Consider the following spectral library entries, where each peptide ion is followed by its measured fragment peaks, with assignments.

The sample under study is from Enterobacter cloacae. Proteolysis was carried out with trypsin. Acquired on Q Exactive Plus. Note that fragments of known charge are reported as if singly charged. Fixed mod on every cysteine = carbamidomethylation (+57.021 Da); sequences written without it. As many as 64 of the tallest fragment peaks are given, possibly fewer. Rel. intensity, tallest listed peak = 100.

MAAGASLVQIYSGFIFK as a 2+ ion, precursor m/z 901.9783
BEGIN PEAKS
127.09 ... 7
129.10 ... 9 y1-H2O
147.11 ... 10 y1
175.09 ... 21 a2
175.12 ... 10
200.10 ... 14 AAG internal
201.12 ... 8 SL internal
203.09 ... 26 b2
228.13 ... 8 VQ internal
242.15 ... 7 QI internal
254.15 ... 7
271.14 ... 19 AAGA internal
274.12 ... 14 b3
284.20 ... 10
294.18 ... 29 y2
311.17 ... 10
326.18 ... 10
331.14 ... 20 b4
341.22 ... 8 LVQ internal
345.23 ... 7
374.19 ... 9 a5
382.21 ... 13
385.19 ... 8
400.17 ... 11
400.22 ... 9
402.18 ... 9 b5
405.22 ... 9 QIY internal
407.27 ... 14 y3
410.24 ... 8
428.25 ... 8 SLVQ internal
456.23 ... 7
471.20 ... 9 b6-H2O
481.28 ... 7
489.21 ... 7 b6
513.25 ... 28
554.33 ... 15 y4
568.28 ... 8
584.29 ... 14 b7-H2O
602.30 ... 12 b7
611.36 ... 24 y5
658.41 ... 9
696.34 ... 11
698.39 ... 41 y6
701.37 ... 8 b8
738.41 ... 8
791.41 ... 11
809.42 ... 9
829.42 ... 7 b9
861.45 ... 73 y7
908.49 ... 7
974.54 ... 48 y8
1029.58 ... 19
1085.57 ... 36 y9-NH3
1102.59 ... 81 y9
1128.65 ... 9
1199.69 ... 14
1201.67 ... 100 y10
1314.75 ... 31 y11
1401.78 ... 65 y12
1472.82 ... 11 y13
1529.84 ... 8 y14
1530.84 ... 13 y14 iso1
1601.88 ... 7
1804.05 ... 52
END PEAKS
Confidence: 99%

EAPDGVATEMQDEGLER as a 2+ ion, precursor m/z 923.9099
BEGIN PEAKS
129.10 ... 2
136.08 ... 2
156.08 ... 4
173.09 ... 3 a2
175.12 ... 8 y1
188.10 ... 1
201.09 ... 1 b2
213.09 ... 13 PD internal
216.10 ... 6
270.11 ... 25 PDG internal
272.12 ... 2 DGV internal
281.12 ... 1
287.14 ... 4 y2-NH3
299.14 ... 6
304.16 ... 3 y2
323.17 ... 8
341.18 ... 24
351.17 ... 1
369.18 ... 13 PDGV internal
370.21 ... 2
395.16 ... 2 b4-H2O
412.22 ... 8
422.21 ... 2
440.21 ... 9 PDGVA internal
452.17 ... 7 b5-H2O
467.22 ... 1
470.19 ... 1 b5
474.27 ... 10 y4
498.22 ... 2
523.25 ... 11
541.26 ... 6 a6
551.25 ... 4 b6-H2O
568.61 ... 1
569.26 ... 7 b6
585.30 ... 2 y5-H2O
603.31 ... 11 y5
627.35 ... 1
640.29 ... 2 b7
652.30 ... 2
670.30 ... 1
718.34 ... 7 y6
723.34 ... 1 b8-H2O
829.38 ... 2 y7-NH3
846.40 ... 12 y7
914.92 ... 1 prec-H2O²⁺
966.47 ... 2
977.44 ... 27 y8
984.47 ... 2
1088.46 ... 2 y9-H2O
1106.48 ... 25 y9
1108.48 ... 2
1149.55 ... 2
1207.53 ... 48 y10
1260.56 ... 6 y11-H2O
1278.56 ... 100 y11
1340.70 ... 5
1377.64 ... 2 y12
1434.65 ... 7 y13
1436.65 ... 1
1549.69 ... 4 y14
1550.67 ... 4
1628.73 ... 10 y15-H2O
1646.73 ... 43 y15
1648.75 ... 1
END PEAKS
Confidence: 99%

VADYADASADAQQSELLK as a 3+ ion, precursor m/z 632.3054
BEGIN PEAKS
136.08 ... 51 Imm-Y
143.12 ... 24 a2
147.11 ... 29 y1
157.13 ... 53
159.08 ... 17
171.11 ... 19 b2
175.12 ... 37
185.13 ... 21
187.07 ... 14
187.14 ... 10 y3²⁺
199.18 ... 10
215.14 ... 12
225.10 ... 11
243.13 ... 10
251.10 ... 15
260.20 ... 15 y2
274.10 ... 10 DAS internal
279.10 ... 11
286.14 ... 28 b3
288.20 ... 10
291.17 ... 12
327.13 ... 10 QSE-H2O internal
330.17 ... 9 SEL internal
345.14 ... 10 QSE internal
350.14 ... 19 ADY internal
373.28 ... 12 y3
440.19 ... 14
515.30 ... 11
520.24 ... 12 b5
539.27 ... 19
545.28 ... 13
568.35 ... 14
588.39 ... 32
589.37 ... 45
596.35 ... 13
612.35 ... 22
612.35 ... 100
623.35 ... 20
628.34 ... 31
635.27 ... 13 b6
700.39 ... 17 y6-NH3
711.30 ... 37
717.42 ... 43 y6
752.41 ... 12
810.44 ... 12
827.45 ... 11
828.45 ... 27 y7-NH3
845.47 ... 24 y7
916.51 ... 19 y8
955.42 ... 9
966.53 ... 16
977.52 ... 20
1002.54 ... 12
1009.53 ... 18
1031.54 ... 31 y9
1087.57 ... 24
1102.58 ... 10 y10
1146.71 ... 16
1205.56 ... 10
1264.67 ... 30
1561.86 ... 31
1587.86 ... 24
1604.87 ... 40
1686.90 ... 12
END PEAKS
Confidence: 99%

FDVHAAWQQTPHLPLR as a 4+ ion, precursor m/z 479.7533
BEGIN PEAKS
136.08 ... 15
143.12 ... 11
147.11 ... 6
157.13 ... 8
159.08 ... 5
159.09 ... 31 Imm-W
170.06 ... 5
171.08 ... 5
171.11 ... 4
171.15 ... 5
173.13 ... 5
175.12 ... 30 y1
185.13 ... 7
187.11 ... 14
187.14 ... 8
189.09 ... 4
197.13 ... 5
201.12 ... 7
204.13 ... 5
209.10 ... 7 HA internal
215.14 ... 6
217.08 ... 9
219.15 ... 22
229.15 ... 14
237.13 ... 8 VH internal
242.15 ... 5
247.15 ... 5
250.12 ... 6 b4²⁺
251.15 ... 5 HL internal
263.10 ... 5 b2
288.20 ... 7 y2
352.16 ... 15 DVH internal
385.21 ... 6
385.26 ... 44 y3
400.20 ... 5
419.24 ... 5
423.20 ... 6 DVHA internal
494.24 ... 14
498.34 ... 25 y4
536.31 ... 7 y9-H2O²⁺
570.27 ... 11 b5
575.26 ... 6
581.28 ... 11
585.28 ... 5
629.40 ... 21
635.40 ... 22 y5
641.31 ... 15 b6
665.37 ... 4
712.33 ... 48
732.45 ... 100 y6
742.49 ... 15
769.40 ... 12 y13-NH3²⁺
833.50 ... 17 y7
939.57 ... 11
944.54 ... 12 y8-NH3
957.55 ... 6
961.56 ... 13 y8
1072.60 ... 31 y9-NH3
1240.67 ... 7
1275.71 ... 5
1382.73 ... 5
1537.81 ... 8 y13-NH3
1554.83 ... 29 y13
1768.93 ... 12 y15
END PEAKS
Confidence: 99%

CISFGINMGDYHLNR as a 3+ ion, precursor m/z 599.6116
BEGIN PEAKS
133.04 ... 11 a1
136.08 ... 19 Imm-Y
143.12 ... 16
155.12 ... 13
158.10 ... 15
159.09 ... 13
171.11 ... 12
175.12 ... 27 y1
196.14 ... 18
197.13 ... 15
203.12 ... 52
207.11 ... 19
214.16 ... 19
218.15 ... 9
219.12 ... 14
224.14 ... 12
226.12 ... 31
229.10 ... 11
231.12 ... 19
235.11 ... 8
242.15 ... 13
244.13 ... 16
246.13 ... 100 a2
274.12 ... 12 b2
289.16 ... 9 y2
292.13 ... 22 SFG internal
296.20 ... 13
315.17 ... 10
338.21 ... 19
345.22 ... 19
355.24 ... 12
361.16 ... 9 b3
368.19 ... 8
402.25 ... 11 y3
436.22 ... 23
460.25 ... 8
494.24 ... 13
539.31 ... 13 y4
549.31 ... 16
581.27 ... 36
648.38 ... 23
702.37 ... 34 y5
712.31 ... 51
777.36 ... 9
811.44 ... 45
817.39 ... 10 y6
824.46 ... 11
843.35 ... 53
874.42 ... 45 y7
882.48 ... 51
939.49 ... 38
953.51 ... 54
956.43 ... 66
987.49 ... 35
1003.49 ... 39
1005.46 ... 33 y8
1076.56 ... 9
1102.48 ... 8 y9-NH3
1119.50 ... 58 y9
1124.55 ... 19
1140.55 ... 20
1179.57 ... 51
1289.61 ... 21 y11
1566.84 ... 11
END PEAKS
Confidence: 99%